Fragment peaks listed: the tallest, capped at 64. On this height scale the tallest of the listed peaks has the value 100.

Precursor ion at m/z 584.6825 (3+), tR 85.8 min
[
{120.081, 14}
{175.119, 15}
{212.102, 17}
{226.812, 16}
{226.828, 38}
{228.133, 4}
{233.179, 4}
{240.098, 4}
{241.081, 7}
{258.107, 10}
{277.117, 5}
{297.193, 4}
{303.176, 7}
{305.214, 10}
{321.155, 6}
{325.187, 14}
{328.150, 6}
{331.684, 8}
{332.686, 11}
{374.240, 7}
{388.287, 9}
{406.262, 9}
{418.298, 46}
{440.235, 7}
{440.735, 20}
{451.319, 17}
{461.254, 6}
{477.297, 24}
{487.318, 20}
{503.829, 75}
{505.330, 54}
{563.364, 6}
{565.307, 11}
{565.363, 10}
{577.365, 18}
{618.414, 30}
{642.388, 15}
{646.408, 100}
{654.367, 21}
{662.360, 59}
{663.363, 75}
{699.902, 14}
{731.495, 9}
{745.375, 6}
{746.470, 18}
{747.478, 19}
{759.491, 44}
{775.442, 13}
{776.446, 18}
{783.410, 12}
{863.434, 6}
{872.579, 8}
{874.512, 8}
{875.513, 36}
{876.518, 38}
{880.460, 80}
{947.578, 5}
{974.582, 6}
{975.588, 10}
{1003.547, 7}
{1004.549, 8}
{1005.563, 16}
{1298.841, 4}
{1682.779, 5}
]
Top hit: (+304.21)-ILDIIPETLHQR
Confidence in the match: very strong, 99%
Chemical formula: C73[13C]7H135N19[15N]2O22 | Calculated mass: 1751.0266 Da | Precursor error: -0.5 ppm | Share of listed intensity explained: 37% | Cleavages seen: 9 of 11
Explained peaks:
  175.12 y1
  303.18 y2
  305.21 cleaved tag
  328.15 int. PET
  418.30 b1
  440.24 y3
  440.74 y7²⁺
  618.41 a3
  646.41 b3
  654.37 y5
  731.50 a4
  759.49 b4
  783.41 y6
  863.43 y7-NH3
  872.58 b5
  876.52 parent²⁺
  880.46 y7
Probable co-eluting peptide: (+304.21)-ISIQEVIPNIYR (3+, m/z 583.68): b2 505.33, y4 565.31, y5 662.36, b4 746.47, y6 775.44, y7 874.51, b5 875.51, b6 974.58

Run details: Enzyme: trypsin. The instrument used was Orbitrap Fusion Lumos.